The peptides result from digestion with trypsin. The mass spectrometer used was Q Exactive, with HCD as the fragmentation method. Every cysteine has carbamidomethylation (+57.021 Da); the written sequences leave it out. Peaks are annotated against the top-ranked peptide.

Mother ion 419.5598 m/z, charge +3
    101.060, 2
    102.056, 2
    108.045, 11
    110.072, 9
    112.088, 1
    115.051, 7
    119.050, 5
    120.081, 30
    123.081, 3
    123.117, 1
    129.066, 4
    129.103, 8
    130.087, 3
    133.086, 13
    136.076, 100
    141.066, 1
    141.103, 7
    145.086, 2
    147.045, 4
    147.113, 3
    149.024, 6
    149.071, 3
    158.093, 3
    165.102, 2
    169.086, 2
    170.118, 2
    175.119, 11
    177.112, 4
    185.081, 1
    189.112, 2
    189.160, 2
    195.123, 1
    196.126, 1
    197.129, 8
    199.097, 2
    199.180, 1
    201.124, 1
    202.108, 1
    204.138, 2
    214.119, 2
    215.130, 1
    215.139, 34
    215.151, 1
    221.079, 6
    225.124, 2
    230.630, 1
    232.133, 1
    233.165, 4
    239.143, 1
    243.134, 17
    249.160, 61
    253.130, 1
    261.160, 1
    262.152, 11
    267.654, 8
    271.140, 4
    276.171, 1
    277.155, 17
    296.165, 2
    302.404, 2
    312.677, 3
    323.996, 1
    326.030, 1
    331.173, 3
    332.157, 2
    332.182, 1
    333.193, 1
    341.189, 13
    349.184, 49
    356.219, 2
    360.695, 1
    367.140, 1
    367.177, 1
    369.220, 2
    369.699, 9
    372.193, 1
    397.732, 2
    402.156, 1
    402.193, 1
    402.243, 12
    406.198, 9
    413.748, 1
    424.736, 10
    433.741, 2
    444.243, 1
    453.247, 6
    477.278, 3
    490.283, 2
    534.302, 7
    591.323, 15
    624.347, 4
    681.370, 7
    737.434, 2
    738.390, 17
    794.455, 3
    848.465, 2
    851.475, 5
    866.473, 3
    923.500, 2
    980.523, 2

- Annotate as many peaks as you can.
  y1 = 175.119, y2 = 262.152, y3 = 349.184, y4 = 591.323, y4^2 = 296.165, y5 = 738.390, y5^2 = 369.699, y6 = 851.475, y7 = 980.523, b2 = 277.155, b3 = 406.198, y1-NH3 = 158.093, y3-H2O = 331.173, y3-NH3 = 332.157, y5-H2O^2 = 360.695, a2 = 249.160, internal IE-CO = 215.139, internal IE-H2O = 225.124, internal IF-CO = 233.165, internal IE = 243.134, internal IF = 261.160, internal IEI = 356.219, immonium E = 102.056, immonium R-NH3 = 112.088, immonium F = 120.081, immonium Y = 136.076

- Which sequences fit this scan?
  YIEIFK[GG]SSR [very high]